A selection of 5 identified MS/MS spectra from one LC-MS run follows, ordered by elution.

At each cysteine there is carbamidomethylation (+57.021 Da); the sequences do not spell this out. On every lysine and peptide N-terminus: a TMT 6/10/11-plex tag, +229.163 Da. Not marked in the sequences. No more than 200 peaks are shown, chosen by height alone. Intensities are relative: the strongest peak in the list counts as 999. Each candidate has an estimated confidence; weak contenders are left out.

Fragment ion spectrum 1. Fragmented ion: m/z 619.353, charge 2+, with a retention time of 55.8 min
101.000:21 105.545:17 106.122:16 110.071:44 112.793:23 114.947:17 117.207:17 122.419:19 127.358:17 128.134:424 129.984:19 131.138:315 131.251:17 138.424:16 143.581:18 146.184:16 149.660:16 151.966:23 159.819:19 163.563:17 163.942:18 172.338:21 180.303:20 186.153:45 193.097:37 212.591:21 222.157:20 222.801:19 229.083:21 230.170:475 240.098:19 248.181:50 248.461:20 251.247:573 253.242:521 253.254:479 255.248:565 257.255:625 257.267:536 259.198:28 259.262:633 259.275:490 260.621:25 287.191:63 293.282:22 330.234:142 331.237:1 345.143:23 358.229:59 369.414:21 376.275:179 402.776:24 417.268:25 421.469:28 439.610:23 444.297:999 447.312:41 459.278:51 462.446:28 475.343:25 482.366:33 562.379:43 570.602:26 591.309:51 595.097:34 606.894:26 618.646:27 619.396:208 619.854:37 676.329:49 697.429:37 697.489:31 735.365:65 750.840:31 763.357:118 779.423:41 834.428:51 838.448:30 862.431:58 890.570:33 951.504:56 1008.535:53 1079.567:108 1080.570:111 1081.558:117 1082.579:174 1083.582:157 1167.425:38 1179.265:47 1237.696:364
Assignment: GATCGSVK [90%]
Share of listed intensity explained: 25%
Organism: Mytilus galloprovincialis
Order not shown by the fragments: C4-G5
Peaks accounted for:
m/z 376.28: y1
m/z 475.34: y2
m/z 562.38: y3
m/z 779.42: y5
m/z 951.50: y7
m/z 287.19: b1
m/z 358.23: b2
m/z 459.28: b3
m/z 676.33: b5
m/z 763.36: b6
m/z 862.43: b7
m/z 259.20: a1
m/z 330.23: a2
m/z 735.37: a6
m/z 834.43: a7
m/z 1237.70: p
m/z 230.17: tag ion
m/z 128.13: tag reporter
m/z 131.14: tag reporter
m/z 331.24: a2 iso1

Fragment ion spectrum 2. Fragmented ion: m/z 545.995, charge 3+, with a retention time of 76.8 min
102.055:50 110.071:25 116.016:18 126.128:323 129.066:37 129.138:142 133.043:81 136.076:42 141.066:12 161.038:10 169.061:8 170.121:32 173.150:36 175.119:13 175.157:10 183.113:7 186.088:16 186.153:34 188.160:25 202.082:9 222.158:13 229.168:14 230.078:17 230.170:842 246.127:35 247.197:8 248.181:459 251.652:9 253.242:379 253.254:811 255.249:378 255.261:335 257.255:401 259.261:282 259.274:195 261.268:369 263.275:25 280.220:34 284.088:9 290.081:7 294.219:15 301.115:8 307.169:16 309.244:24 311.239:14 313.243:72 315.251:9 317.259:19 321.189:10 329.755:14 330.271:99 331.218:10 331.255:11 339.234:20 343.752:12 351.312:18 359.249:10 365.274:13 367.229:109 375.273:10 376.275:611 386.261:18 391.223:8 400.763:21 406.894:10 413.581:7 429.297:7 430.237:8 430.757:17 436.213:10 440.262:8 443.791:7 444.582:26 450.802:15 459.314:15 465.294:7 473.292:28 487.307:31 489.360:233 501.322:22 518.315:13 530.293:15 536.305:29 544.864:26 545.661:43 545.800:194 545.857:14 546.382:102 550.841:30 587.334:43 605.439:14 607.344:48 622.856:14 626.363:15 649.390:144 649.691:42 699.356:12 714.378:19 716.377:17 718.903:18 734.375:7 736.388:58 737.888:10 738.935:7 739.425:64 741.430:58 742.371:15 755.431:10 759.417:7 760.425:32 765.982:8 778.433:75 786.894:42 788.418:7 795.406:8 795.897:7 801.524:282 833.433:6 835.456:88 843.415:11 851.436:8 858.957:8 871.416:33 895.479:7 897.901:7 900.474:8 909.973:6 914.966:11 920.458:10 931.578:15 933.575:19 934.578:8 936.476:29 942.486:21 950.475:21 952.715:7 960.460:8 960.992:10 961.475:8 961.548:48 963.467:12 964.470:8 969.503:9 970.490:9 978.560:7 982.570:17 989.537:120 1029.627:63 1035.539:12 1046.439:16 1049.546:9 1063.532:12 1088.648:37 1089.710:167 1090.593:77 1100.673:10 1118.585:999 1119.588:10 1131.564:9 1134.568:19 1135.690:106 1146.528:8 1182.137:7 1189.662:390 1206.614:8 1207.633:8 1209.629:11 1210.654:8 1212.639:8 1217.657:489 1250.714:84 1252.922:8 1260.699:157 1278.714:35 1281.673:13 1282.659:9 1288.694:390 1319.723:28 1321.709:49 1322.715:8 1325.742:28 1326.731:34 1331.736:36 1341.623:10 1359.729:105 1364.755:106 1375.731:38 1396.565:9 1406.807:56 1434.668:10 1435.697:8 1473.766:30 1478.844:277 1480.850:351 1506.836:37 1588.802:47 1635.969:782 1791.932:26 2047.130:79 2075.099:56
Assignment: KVDVEACK [90%]
Share of listed intensity explained: 25%
Organism: Mytilus galloprovincialis
Order not shown by the fragments: none
Peaks accounted for:
m/z 376.28: y1
m/z 536.31: y2
m/z 607.34: y3
m/z 736.39: y4
m/z 835.46: y5
m/z 950.48: y6
m/z 1049.55: y7
m/z 294.22: b1²⁺
m/z 343.75: b2²⁺
m/z 801.52: b3
m/z 450.80: b4²⁺
m/z 1029.63: b5
m/z 1100.67: b6
m/z 550.84: b6²⁺
m/z 1260.70: b7
m/z 359.25: y1-NH3
m/z 1635.97: p
m/z 102.06: immonium E
m/z 133.04: immonium C(cam)
m/z 230.17: tag ion
m/z 126.13: tag reporter
m/z 129.14: tag reporter

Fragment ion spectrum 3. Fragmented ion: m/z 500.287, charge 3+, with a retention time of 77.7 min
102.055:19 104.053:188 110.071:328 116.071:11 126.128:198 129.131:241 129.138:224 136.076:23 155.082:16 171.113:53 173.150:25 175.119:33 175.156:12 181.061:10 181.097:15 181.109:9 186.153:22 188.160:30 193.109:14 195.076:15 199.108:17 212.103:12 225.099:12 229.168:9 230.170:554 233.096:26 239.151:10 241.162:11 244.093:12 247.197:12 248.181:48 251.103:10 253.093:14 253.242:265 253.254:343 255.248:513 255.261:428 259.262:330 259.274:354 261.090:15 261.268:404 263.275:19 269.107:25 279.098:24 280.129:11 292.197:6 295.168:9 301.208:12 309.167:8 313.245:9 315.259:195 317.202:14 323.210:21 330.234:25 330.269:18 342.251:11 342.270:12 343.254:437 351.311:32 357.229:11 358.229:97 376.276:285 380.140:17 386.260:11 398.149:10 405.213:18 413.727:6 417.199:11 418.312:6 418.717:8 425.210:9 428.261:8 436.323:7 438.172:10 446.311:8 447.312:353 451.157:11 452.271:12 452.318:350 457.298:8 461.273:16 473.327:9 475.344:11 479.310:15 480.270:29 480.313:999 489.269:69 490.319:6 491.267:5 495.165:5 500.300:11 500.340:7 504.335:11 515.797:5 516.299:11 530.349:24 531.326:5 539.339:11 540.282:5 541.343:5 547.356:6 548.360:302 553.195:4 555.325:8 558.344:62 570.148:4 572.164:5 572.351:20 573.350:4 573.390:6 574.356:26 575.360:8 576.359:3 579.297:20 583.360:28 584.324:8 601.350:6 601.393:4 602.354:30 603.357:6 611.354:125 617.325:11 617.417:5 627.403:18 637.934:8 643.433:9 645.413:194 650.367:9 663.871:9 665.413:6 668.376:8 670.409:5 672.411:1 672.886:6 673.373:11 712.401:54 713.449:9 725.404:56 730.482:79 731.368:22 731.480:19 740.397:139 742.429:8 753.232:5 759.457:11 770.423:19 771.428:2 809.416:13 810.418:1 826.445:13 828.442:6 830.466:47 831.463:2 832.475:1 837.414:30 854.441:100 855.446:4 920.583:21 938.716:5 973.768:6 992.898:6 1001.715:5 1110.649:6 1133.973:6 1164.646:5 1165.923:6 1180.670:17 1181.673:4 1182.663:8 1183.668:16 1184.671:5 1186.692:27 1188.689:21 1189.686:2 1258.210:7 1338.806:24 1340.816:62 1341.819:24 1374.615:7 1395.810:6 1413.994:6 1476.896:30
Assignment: IHMENPTAK [99%]
Share of listed intensity explained: 55%
Organism: Mytilus galloprovincialis
Order not shown by the fragments: none
Peaks accounted for:
m/z 376.28: y1
m/z 447.31: y2
m/z 548.36: y3
m/z 645.41: y4
m/z 323.21: y4²⁺
m/z 759.46: y5
m/z 343.25: b1
m/z 480.31: b2
m/z 611.35: b3
m/z 740.40: b4
m/z 854.44: b5
m/z 530.35: y3-H2O
m/z 627.40: y4-H2O
m/z 742.43: y5-NH3
m/z 837.41: b5-NH3
m/z 418.72: b5-H2O²⁺
m/z 315.26: a1
m/z 452.32: a2
m/z 583.36: a3
m/z 712.40: a4
m/z 826.45: a5
m/z 171.11: int PT-CO
m/z 181.10: int PT-H2O
m/z 199.11: int PT
m/z 212.10: int NP
m/z 233.10: int ME-CO
m/z 244.09: int EN
m/z 261.09: int ME
m/z 269.11: int HM
m/z 380.14: int HME-H2O
m/z 398.15: int HME
m/z 102.06: immonium E
m/z 104.05: immonium M
m/z 110.07: immonium H
m/z 230.17: tag ion
m/z 126.13: tag reporter
m/z 129.13: tag reporter
m/z 129.14: tag reporter
m/z 855.45: b5 iso1

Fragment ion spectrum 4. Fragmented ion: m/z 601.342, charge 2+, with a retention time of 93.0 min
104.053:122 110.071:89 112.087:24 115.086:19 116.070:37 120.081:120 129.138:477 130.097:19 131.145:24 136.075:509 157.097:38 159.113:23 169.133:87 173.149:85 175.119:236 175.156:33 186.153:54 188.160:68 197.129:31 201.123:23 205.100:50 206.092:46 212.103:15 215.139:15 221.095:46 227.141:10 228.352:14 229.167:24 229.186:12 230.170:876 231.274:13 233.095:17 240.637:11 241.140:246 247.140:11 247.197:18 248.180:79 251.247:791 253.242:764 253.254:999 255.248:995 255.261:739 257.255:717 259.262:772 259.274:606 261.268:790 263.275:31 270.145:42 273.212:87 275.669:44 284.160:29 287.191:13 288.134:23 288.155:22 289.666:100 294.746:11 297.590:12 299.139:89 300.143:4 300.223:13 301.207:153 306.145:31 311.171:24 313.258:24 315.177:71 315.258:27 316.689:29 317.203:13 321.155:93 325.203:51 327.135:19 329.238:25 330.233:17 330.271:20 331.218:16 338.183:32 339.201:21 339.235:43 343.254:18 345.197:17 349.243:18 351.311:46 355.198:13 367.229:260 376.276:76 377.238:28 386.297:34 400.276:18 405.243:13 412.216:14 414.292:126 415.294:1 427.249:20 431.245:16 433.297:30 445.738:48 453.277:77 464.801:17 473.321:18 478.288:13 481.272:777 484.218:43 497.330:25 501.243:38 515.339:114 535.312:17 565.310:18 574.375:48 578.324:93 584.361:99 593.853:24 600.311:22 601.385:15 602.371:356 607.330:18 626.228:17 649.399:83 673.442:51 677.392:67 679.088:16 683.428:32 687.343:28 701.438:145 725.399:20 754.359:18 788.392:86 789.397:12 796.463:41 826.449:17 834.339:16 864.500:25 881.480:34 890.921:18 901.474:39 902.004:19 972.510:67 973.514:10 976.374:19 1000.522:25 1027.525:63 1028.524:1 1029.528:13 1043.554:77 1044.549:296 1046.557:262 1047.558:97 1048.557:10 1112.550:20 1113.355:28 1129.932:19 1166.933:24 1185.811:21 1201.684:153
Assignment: AITSVYYR [90%]
Share of listed intensity explained: 21%
Organism: Mytilus galloprovincialis
Order not shown by the fragments: S4-V5
Peaks accounted for:
m/z 175.12: y1
m/z 338.18: y2
m/z 501.24: y3
m/z 687.34: y5
m/z 788.39: y6
m/z 901.47: y7
m/z 301.21: b1
m/z 414.29: b2
m/z 515.34: b3
m/z 701.44: b5
m/z 864.50: b6
m/z 321.16: y2-NH3
m/z 484.22: y3-NH3
m/z 497.33: b3-H2O
m/z 584.36: b4-H2O
m/z 683.43: b5-H2O
m/z 273.21: a1
m/z 386.30: a2
m/z 673.44: a5
m/z 1201.68: p
m/z 112.09: immonium R-NH3
m/z 136.08: immonium Y
m/z 230.17: tag ion
m/z 129.14: tag reporter
m/z 131.15: tag reporter
m/z 415.29: b2 iso1
m/z 789.40: y6 iso1

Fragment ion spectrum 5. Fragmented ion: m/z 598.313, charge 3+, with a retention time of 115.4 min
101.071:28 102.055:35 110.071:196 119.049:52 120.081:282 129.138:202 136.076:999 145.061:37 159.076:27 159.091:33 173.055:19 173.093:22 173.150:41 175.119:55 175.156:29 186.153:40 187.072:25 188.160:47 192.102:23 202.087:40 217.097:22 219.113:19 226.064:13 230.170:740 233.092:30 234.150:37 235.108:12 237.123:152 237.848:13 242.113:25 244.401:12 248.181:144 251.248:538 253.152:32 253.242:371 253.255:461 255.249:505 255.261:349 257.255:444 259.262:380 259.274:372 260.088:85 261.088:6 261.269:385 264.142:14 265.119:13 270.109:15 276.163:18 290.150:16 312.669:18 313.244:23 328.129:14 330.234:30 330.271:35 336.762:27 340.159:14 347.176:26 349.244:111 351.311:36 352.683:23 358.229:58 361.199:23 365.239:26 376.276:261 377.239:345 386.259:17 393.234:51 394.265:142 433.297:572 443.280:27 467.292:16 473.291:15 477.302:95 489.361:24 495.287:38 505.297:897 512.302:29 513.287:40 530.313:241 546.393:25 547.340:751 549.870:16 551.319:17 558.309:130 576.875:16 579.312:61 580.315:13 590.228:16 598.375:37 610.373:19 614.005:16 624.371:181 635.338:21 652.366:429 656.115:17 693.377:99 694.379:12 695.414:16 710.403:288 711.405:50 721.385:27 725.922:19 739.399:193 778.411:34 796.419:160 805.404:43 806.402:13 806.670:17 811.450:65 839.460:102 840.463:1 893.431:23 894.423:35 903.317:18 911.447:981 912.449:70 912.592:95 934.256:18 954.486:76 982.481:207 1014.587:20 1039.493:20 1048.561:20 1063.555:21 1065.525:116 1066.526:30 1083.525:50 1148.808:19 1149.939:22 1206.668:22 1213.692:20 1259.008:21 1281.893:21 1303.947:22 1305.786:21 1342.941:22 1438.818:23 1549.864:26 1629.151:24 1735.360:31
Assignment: FQFSGDATYNGK [99%]
Share of listed intensity explained: 58%
Organism: Mytilus galloprovincialis
Order not shown by the fragments: none
Peaks accounted for:
m/z 376.28: y1
m/z 433.30: y2
m/z 547.34: y3
m/z 710.40: y4
m/z 811.45: y5
m/z 377.24: b1
m/z 505.30: b2
m/z 652.37: b3
m/z 739.40: b4
m/z 796.42: b5
m/z 911.45: b6
m/z 982.48: b7
m/z 1083.53: b8
m/z 530.31: y3-NH3
m/z 693.38: y4-NH3
m/z 635.34: b3-NH3
m/z 721.39: b4-H2O
m/z 778.41: b5-H2O
m/z 893.43: b6-H2O
m/z 894.42: b6-NH3
m/z 1065.53: b8-H2O
m/z 349.24: a1
m/z 477.30: a2
m/z 624.37: a3
m/z 711.41: a4
m/z 954.49: a7
m/z 145.06: int SG
m/z 159.08: int DA-CO
m/z 173.06: int GD
m/z 173.09: int AT
m/z 187.07: int DA
m/z 217.10: int FS-H2O
m/z 235.11: int FS
m/z 237.12: int TY-CO
m/z 260.09: int SGD
m/z 265.12: int TY
m/z 101.07: immonium Q
m/z 120.08: immonium F
m/z 136.08: immonium Y
m/z 230.17: tag ion
m/z 129.14: tag reporter
m/z 694.38: y4-NH3 iso1
m/z 912.45: b6 iso1
m/z 1066.53: b8-H2O iso1

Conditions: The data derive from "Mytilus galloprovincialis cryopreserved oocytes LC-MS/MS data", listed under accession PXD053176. Taxonomy: Mytilus galloprovincialis. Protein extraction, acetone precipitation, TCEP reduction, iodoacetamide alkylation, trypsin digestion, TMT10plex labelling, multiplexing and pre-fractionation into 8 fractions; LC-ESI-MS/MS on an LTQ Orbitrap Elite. The sample: material: oocytes; multiplexed conditions: seawater control, DMSO 1.5 M, ethylene glycol 1.5 M, each cryoprotectant with flash freezing or monitored slow freezing; fraction: 5. The enzyme used for digestion was trypsin. Spectra from LTQ Orbitrap Elite.